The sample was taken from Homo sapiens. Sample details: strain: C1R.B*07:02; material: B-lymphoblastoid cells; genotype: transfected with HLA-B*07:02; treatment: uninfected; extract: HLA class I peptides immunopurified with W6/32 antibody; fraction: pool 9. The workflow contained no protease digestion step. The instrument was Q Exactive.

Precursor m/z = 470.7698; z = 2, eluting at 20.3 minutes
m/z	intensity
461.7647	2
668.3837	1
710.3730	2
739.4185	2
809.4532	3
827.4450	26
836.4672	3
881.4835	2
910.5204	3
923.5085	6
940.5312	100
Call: SPASRGPRL
Reliability: tentative
Observed mass: 939.525 Da
Assigned peaks:
- precursor, 940.5312
- y_8-NH3, 836.4672
- b_8, 809.4532
- y_7-NH3, 739.4185
- precursor-H2O^2, 461.7647
- y_6-NH3, 668.3837